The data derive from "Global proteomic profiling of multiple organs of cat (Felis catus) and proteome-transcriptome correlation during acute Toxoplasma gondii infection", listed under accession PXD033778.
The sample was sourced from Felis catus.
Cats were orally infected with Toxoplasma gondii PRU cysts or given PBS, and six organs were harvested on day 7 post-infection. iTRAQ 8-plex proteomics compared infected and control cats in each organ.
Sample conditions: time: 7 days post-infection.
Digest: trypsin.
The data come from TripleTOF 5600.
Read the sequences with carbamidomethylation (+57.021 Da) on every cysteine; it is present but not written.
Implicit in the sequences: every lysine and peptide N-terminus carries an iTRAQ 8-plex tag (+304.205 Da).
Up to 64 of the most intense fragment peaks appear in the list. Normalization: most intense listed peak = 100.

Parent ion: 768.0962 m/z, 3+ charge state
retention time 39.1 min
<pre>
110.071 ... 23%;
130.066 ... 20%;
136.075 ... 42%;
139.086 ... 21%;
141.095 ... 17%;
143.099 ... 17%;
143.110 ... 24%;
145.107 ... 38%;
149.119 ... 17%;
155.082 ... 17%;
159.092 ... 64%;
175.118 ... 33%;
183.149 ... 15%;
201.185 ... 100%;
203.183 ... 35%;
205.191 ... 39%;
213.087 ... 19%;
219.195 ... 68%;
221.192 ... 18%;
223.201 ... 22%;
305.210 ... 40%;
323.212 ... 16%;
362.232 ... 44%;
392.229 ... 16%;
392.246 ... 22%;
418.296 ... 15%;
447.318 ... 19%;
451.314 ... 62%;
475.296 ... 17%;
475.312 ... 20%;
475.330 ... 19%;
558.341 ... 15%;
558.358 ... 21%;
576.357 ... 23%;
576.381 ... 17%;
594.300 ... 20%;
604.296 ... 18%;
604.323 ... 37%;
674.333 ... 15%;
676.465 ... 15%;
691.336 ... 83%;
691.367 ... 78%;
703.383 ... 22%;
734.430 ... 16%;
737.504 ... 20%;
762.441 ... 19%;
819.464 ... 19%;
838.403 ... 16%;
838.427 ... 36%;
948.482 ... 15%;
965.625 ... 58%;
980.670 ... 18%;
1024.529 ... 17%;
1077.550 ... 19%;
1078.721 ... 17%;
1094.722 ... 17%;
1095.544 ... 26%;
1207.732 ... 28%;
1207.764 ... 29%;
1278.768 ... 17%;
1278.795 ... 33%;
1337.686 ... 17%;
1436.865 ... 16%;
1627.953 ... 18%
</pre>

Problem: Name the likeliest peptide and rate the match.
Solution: KLDLEAWFPGSGAFR
Est. probability: 99%

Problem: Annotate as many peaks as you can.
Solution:
- 159.092: W immonium
- 175.118: y1+
- 594.300: y6+
- 674.333: y7-NH3+
- 691.367: y7+
- 737.504: b1+
- 762.441: prec-NH3+++
- 838.427: y8+
- 965.625: b3+
- 1077.550: y10-H2O+
- 1078.721: b4+
- 1095.544: y10+
- 1207.764: b5+
- 1278.795: b6+
- 1337.686: y12+

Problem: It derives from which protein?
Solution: serine--tRNA ligase (SARS1, A0ABI7ZLF4), residues 375 to 389.

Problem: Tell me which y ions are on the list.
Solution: y1, y6, y7, y8, y10 and y12.